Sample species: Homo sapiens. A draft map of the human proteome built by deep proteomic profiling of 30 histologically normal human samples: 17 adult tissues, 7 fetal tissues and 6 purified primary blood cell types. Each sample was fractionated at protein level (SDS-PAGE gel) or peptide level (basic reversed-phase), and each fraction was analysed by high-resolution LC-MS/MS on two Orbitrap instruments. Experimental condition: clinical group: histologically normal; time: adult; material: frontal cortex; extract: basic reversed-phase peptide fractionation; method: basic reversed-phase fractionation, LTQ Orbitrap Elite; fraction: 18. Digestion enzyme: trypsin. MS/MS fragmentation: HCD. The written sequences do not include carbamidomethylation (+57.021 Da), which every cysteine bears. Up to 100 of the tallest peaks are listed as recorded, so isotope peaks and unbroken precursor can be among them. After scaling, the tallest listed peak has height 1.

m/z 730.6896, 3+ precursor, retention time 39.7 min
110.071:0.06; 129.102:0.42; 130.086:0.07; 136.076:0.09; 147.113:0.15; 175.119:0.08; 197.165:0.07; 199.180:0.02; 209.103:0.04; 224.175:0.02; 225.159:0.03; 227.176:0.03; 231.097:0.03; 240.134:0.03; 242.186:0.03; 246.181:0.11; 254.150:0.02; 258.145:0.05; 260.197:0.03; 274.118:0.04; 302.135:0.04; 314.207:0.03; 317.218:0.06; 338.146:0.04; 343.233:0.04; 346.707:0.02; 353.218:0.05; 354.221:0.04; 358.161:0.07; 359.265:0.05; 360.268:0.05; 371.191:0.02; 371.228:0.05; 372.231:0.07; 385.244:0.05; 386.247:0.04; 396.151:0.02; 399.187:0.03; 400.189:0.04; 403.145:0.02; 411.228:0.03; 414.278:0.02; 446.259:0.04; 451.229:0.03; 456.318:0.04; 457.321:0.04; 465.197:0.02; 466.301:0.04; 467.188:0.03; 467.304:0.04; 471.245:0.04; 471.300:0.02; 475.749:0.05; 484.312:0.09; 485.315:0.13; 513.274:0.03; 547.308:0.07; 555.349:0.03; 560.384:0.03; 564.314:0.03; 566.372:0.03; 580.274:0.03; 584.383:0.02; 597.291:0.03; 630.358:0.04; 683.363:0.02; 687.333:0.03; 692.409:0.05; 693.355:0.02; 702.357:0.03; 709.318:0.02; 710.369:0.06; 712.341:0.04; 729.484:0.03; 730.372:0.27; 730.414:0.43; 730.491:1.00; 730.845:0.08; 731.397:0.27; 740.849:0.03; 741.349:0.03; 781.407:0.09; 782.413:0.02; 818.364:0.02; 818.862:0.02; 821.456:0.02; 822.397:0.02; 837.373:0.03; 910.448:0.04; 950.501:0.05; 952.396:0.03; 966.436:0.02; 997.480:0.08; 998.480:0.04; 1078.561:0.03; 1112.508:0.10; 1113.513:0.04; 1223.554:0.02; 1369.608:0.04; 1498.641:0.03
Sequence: KLLEAHEEQN[Deamidated]SEAYTEAVK
ID confidence: 98%
Also possible: none
Modified residues: deamidation on N10; Mass error: -0.8 ppm; Bonds covered: 16 of 18; Species: Homo sapiens; Residues whose order the peaks leave open: K1-L2, L3-E4
Marked peaks: [(147.113, "y1"), (246.181, "y2"), (317.218, "y3"), (446.259, "y4"), (547.308, "y5"), (710.369, "y6"), (781.407, "y7"), (910.448, "y8"), (997.480, "y9"), (1112.508, "y10"), (1369.608, "y12"), (1498.641, "y13"), (818.364, "y14(2+)"), (242.186, "b2"), (484.312, "b4"), (555.349, "b5"), (692.409, "b6"), (346.707, "b6(2+)"), (821.456, "b7"), (411.228, "b7(2+)"), (950.501, "b8"), (475.749, "b8(2+)"), (1078.561, "b9"), (597.291, "b10(2+)"), (740.849, "b13(2+)"), (129.102, "y1-H2O"), (130.086, "y1-NH3"), (966.436, "y17-NH3(2+)"), (224.175, "b2-H2O"), (225.159, "b2-NH3"), (466.301, "b4-H2O"), (456.318, "a4"), (199.180, "internal-LL-CO"), (209.103, "internal-AH"), (227.176, "internal-LL"), (231.097, "internal-TE"), (302.135, "internal-TEA"), (338.146, "internal-EAH"), (396.151, "internal-HEE"), (403.145, "internal-N[Deamidated]SEA"), (451.229, "internal-LEAH"), (465.197, "internal-EAYT"), (467.188, "internal-EAHE"), (110.071, "imm(H)"), (136.076, "imm(Y)"), (741.349, "b13(2+)+i"), (782.413, "y7+i"), (818.862, "y14(2+)+i"), (998.480, "y9+i"), (1113.513, "y10+i")]